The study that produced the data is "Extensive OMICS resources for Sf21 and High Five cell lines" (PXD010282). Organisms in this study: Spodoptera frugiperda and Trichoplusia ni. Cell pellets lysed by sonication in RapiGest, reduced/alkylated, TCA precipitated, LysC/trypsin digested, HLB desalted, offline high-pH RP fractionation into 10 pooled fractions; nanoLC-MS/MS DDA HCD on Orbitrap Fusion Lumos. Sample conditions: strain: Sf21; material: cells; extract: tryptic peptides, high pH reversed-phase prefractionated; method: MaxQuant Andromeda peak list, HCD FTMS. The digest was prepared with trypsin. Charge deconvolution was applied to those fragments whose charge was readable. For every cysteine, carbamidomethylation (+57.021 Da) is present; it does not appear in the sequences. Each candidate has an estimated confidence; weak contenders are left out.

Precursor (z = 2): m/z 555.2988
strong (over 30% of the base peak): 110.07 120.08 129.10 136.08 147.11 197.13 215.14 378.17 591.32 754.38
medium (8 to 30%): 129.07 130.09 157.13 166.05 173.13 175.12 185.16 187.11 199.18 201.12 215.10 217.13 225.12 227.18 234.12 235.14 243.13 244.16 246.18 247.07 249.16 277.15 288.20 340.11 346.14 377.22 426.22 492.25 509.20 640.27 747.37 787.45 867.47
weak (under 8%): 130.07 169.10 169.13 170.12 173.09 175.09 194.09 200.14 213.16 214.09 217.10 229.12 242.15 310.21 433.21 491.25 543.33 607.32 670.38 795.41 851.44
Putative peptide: EIIYVDMVK
How sure: near certain, 99%
Lower-ranked matches: nothing close
Mods: none | Formula: C51H84N10O15S | Theoretical neutral mass: 1108.5838 Da | Mass error: -0.7 ppm | Explained intensity: 47% | Cleavages seen: 7 of 8 | Observed mass: 1108.583 Da | Order not shown by the fragments: E1-I2
Annotation: y1-H2O at 129.10, y1-NH3 at 130.09, immonium Y at 136.08, y1 at 147.11, a2 at 215.14, b2-H2O at 225.12, b2 at 243.13, y2 at 246.18, int VDM at 346.14, y3 at 377.22, int YVD at 378.17, int IYVD at 491.25, y4 at 492.25, int YVDM at 509.20, y5 at 591.32, y6 at 754.38, y7 at 867.47